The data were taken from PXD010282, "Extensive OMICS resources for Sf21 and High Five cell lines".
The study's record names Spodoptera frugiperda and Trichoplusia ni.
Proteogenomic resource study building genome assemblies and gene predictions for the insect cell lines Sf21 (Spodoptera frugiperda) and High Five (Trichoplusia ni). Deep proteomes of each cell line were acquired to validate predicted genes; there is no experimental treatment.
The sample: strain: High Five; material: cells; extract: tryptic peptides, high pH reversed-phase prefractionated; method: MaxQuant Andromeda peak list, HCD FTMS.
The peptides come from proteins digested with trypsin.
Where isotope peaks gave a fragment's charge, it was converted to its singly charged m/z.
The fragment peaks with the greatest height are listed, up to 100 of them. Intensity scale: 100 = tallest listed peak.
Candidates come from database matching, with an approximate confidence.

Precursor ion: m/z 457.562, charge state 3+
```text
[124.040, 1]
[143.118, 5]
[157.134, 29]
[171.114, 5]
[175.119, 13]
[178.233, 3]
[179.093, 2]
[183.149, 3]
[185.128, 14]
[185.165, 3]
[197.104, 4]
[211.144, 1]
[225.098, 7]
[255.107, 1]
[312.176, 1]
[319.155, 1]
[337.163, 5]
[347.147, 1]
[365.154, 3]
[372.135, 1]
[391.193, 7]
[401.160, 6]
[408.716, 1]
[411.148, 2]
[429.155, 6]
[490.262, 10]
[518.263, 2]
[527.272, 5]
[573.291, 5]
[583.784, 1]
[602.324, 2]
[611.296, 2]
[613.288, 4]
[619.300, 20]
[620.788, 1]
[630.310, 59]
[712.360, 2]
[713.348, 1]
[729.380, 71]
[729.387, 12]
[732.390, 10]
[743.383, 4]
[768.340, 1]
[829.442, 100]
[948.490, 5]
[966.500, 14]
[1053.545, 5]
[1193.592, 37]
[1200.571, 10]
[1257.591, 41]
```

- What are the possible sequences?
  1) LGM(+15.99)SHPLEVSER 0.99

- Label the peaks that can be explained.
  - a2, 143.12
- b2, 171.11
- y1, 175.12
- int(PL-CO), 183.15
- int(SH-CO), 197.10
- int(PL), 211.14
- int(SH), 225.10
- int(M(+15.99)SH), 372.14
- y3, 391.19
- int(GM(+15.99)SH), 429.16
- y4, 490.26
- y9-H2O++, 518.26
- y9++, 527.27
- y5, 619.30
- y11-NH3++, 620.79
- y6, 732.39
- y7, 829.44
- y8-H2O, 948.49
- y8, 966.50
- y9, 1053.55
- y11-CH4SO, 1193.59
- y10, 1200.57
- y11, 1257.59

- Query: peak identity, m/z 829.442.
  That's y7 at m/z 829.442, in other words the last 7 residues (PLEVSER), charge 1+.

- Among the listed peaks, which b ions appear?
  b2.